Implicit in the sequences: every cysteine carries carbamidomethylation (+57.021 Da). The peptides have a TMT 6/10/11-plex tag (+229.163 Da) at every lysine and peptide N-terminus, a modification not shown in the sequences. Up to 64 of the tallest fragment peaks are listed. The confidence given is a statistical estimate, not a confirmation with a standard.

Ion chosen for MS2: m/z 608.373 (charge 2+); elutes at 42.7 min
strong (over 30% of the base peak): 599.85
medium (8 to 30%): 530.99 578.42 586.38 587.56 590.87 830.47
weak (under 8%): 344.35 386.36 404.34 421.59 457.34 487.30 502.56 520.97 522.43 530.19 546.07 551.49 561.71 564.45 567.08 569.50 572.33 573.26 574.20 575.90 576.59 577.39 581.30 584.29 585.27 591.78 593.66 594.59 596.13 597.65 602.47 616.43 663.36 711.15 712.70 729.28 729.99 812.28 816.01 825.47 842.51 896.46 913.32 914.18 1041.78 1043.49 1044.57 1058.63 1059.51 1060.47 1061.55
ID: RTEILAQR
Assignment confidence: 99%
Monoisotopic mass: 1214.7298 Da
Share of listed intensity explained: 9%
Backbone bonds with an ion: 4 of 7
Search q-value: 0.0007
Protein: Eukaryotic translation initiation factor (PAPYR_2185, A0ABQ8UW51)
Location: 134-141
Measured neutral mass: 1214.731 Da
Order not shown by the fragments: T2-E3, I4-A6
What each peak is: [(386.36, "b1"), (616.43, "b3"), (830.47, "y7"), (913.32, "b6"), (914.18, "b6+i"), (1041.78, "b7")]

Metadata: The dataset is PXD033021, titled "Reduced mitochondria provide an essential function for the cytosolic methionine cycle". Sample species: Paratrimastix pyriformis. Sample conditions: material: cells; tmt channels: differential centrifugation subcellular fractions (LOPIT). Peptides were generated by digestion with trypsin. For these measurements the instrument was Orbitrap Fusion and fragmentation was done by CID. MS2 resolution: low (0.5 m/z tolerance).